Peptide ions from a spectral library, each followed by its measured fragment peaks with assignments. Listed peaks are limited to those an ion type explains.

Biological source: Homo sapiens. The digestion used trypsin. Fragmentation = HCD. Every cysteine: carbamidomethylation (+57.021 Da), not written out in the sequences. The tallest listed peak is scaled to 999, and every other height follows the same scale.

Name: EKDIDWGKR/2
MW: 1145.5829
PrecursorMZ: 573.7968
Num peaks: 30
158.092 24 y(1)-NH3
159.091 23 immonium W
175.119 340 y(1)
186.123 25 internal GK
240.134 370 b(2)-H2O
258.145 44 b(2)
303.214 38 y(2)
343.207 23 y(3)-NH3
344.144 12 internal DID
355.160 308 b(3)-H2O
360.235 186 y(3)
373.171 107 b(3)
387.715 19 y(6)++
445.231 36 y(7)++
468.243 84 b(4)-H2O
472.241 12 internal KDID
486.259 39 b(4)
500.764 23 y(8)-NH3++
509.276 59 y(8)++
529.287 64 y(4)-NH3
546.314 999 y(4)
564.792 319 prec-H2O++
565.294 329 prec-H2O++ isotope
583.271 83 b(5)-H2O
601.281 21 b(5)
661.344 694 y(5)
774.424 295 y(6)
871.435 29 y(7)-H2O
872.425 35 y(7)-NH3
889.451 574 y(7)
Est. probability: 0.99

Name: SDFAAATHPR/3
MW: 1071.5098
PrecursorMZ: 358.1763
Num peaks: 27
110.072 184 immonium H
115.087 154 internal AA-CO
120.081 999 immonium F
143.082 105 internal AA
175.072 287 a(2)
175.119 151 y(1)
191.118 279 internal FA-CO
203.067 251 b(2)
214.119 30 internal AAA
219.113 235 internal FA
235.108 120 internal DF-CO
255.145 31 y(2)-NH3
255.643 45 y(4)++
263.103 85 internal DF
272.172 289 y(2)
290.150 85 internal FAA
291.162 94 y(5)++
317.674 40 y(6)-H2O++
326.681 173 y(6)++
353.194 47 y(7)-H2O++
362.198 122 y(7)++
409.230 205 y(3)
435.733 85 y(8)++
510.279 345 y(4)
581.316 419 y(5)
652.353 536 y(6)
723.389 210 y(7)
Est. probability: 0.99

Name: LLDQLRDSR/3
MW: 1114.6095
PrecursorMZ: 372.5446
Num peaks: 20
112.087 12 immonium R-NH3
175.119 40 y(1)
199.181 313 a(2)
227.175 50 b(2)
244.094 29 internal DQ
245.125 12 y(2)-NH3
262.151 837 y(2)
323.685 14 y(5)++
377.179 23 y(3)
378.710 33 y(6)-H2O++
379.203 28 y(6)-NH3++
387.715 343 y(6)++
436.224 13 y(7)-H2O++
436.715 23 y(7)-NH3++
445.228 995 y(7)++
501.771 999 y(8)++
513.279 119 internal DQLR
516.252 14 y(4)-NH3
629.341 27 y(5)-NH3
872.421 12 y(7)-NH3
Est. probability: 0.99

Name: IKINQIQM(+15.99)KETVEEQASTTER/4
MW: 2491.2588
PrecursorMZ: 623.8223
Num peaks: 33
101.071 200 immonium Q
102.055 332 immonium E
158.092 83 y(1)-NH3
173.129 95 internal TV-CO
175.119 419 y(1)
183.113 68 internal TV-H2O
201.123 98 internal TV
213.087 78 internal ET-H2O
229.118 89 internal VE
231.096 68 internal ET
242.186 162 b(2)
243.108 58 internal NQ
304.162 98 y(2)
355.269 79 b(3)
356.193 103 internal INQ
387.690 114 y(7)-H2O++
388.183 67 y(3)-NH3
405.210 258 y(3)
506.257 348 y(4)
575.272 63 y(10)++
580.348 73 b(5)-NH3
593.288 999 y(5)
597.370 119 b(5)
646.311 121 y(6)-H2O
664.324 661 y(6)
672.376 95 b(11)++
710.456 94 b(6)
721.909 63 b(12)++
774.372 68 y(7)-H2O
775.360 128 y(7)-NH3
786.427 86 b(13)++
792.388 97 y(7)
985.550 60 b(8)
Est. probability: 0.98

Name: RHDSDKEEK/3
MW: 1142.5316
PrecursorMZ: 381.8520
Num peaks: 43
102.055 116 immonium E
110.072 204 immonium H
112.087 90 immonium R-NH3
129.103 999 y(1)-H2O
129.113 35 a(1)
130.087 392 y(1)-NH3
139.074 65 b(2)-NH3++
147.113 349 y(1)
147.588 423 b(2)++
196.096 99 b(3)-H2O++
205.101 403 b(3)++
239.611 89 b(4)-H2O++
244.130 57 internal DK
248.617 165 b(4)++
258.145 229 y(2)-H2O
258.638 66 y(4)-NH3++
259.092 59 internal EE
266.172 56 a(2)
267.149 95 y(4)++
276.156 176 y(2)
294.168 257 b(2)
297.126 66 b(5)-H2O++
306.130 161 b(5)++
361.175 123 b(6)-H2O++
368.180 277 y(6)++
370.177 184 b(6)++
375.848 310 prec-H2O+++
387.187 174 y(3)-H2O
405.198 103 y(3)
409.195 441 b(3)
425.694 359 y(7)++
434.699 273 b(7)++
485.223 68 y(8)-H2O++
494.222 59 y(8)++
496.228 69 b(4)
499.222 156 b(8)++
533.295 120 y(4)
593.241 33 b(5)-H2O
594.232 55 b(5)-NH3
611.253 323 b(5)
648.321 89 y(5)
735.349 82 y(6)
739.347 64 b(6)
Est. probability: 0.99